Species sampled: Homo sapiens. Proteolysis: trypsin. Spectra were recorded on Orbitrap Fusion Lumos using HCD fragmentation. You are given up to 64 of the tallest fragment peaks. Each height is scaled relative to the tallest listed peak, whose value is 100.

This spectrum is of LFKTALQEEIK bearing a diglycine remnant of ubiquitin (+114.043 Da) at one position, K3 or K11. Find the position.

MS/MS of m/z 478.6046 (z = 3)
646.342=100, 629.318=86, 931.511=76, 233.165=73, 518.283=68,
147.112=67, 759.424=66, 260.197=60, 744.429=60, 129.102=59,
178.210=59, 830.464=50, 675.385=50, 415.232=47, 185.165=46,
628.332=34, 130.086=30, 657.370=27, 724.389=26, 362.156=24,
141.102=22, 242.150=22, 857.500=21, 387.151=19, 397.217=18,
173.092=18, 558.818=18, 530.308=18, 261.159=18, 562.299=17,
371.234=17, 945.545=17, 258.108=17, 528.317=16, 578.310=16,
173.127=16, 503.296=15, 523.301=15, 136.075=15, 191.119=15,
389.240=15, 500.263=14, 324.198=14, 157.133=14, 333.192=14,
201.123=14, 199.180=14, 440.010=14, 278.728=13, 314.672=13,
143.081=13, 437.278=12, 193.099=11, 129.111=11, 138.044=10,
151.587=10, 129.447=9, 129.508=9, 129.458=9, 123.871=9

The signal assigned to y1 at 147.112, y4 at 518.283 and y5 at 646.342 is compatible with K3 and not with K11. With the modification at K3, the peptide reads LFK[GG]TALQEEIK.

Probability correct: 99%
Interpreted peaks:
y1-H2O 129.102
y1-NH3 130.086
y1 147.112
int(TA) 173.092
a2 233.165
int(LQ) 242.150
int(QE) 258.108
y2 260.197
b2 261.159
y5-H2O 2+ 314.672
y3-H2O 371.234
int(QEE) 387.151
y3 389.240
int(K[GG]TA-H2O) 397.217
int(K[GG]TA) 415.232
b3 503.296
y4 518.283
int(K[GG]TAL) 528.317
int(FK[GG]TA) 562.299
y5-H2O 628.332
y5-NH3 629.318
y5 646.342
b5-H2O 657.370
b5 675.385
y6 759.424
y7 830.464
y8 931.511